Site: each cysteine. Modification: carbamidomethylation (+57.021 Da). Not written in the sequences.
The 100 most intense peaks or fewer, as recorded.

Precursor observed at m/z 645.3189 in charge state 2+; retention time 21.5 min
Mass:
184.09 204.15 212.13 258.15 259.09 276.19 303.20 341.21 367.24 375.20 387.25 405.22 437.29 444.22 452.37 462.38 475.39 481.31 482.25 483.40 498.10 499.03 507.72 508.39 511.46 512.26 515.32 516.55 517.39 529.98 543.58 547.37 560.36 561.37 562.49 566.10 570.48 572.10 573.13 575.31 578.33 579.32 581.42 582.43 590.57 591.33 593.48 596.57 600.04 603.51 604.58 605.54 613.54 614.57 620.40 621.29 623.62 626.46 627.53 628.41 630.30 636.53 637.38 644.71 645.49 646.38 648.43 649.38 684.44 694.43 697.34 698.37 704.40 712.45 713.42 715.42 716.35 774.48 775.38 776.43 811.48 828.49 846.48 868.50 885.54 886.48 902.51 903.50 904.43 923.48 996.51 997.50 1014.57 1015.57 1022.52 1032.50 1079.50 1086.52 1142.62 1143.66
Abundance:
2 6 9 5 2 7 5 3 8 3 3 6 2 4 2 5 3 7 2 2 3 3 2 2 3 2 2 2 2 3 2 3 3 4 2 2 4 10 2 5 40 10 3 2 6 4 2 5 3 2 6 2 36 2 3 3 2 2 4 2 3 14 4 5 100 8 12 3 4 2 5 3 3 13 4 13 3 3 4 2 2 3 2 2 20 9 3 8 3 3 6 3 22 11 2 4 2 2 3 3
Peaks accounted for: y2 = 204.15, y3 = 367.24, y4 = 481.31, y5 = 578.33, y6 = 715.42, y7 = 828.49, y8 = 885.54, y9 = 1014.57, y10 = 1142.62, y10++ = 572.10, b2 = 276.19, b3 = 405.22, b5 = 575.31, b6 = 712.45, b8 = 923.48, b9 = 1086.52, b10 = 1143.66, y5-H2O = 560.36, y7-NH3 = 811.48, y8-NH3 = 868.50, y9-H2O = 996.51, b2-H2O = 258.15, b3-H2O = 387.25, b4-H2O = 444.22, b6-H2O = 694.43, a5 = 547.37, a6 = 684.44, parent-H2O++ = 636.53, y4 isotope = 482.25, y5 isotope = 579.32, b6 isotope = 713.42, y6 isotope = 716.35, y8 isotope = 886.48, y9 isotope = 1015.57
Best candidate: M(ox)KEGIHPNYGK
Confidence in the match: 99%
Mods: oxidation on M1
Formula: C56H88N16O17S
Calculated mass: 1288.6234 Da
Precursor error: -0.1 ppm
Backbone bonds with an ion: 10 of 10
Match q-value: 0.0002
Observed mass: 1288.623 Da
Order not shown by the fragments: none

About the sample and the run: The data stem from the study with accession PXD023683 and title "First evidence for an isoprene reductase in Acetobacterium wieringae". Recorded for this sample: organism: enrichment culture (Acetobacterium wieringae and Comamonas sp.); material: cells; medium: H2/bicarbonate minimal medium; treatment: isoprene; time: 10 days. Protein cleavage by trypsin. The fragmentation method was HCD, and the measurements were made on Orbitrap Fusion Lumos. Fragment masses are of low resolution, good to about 0.5 m/z.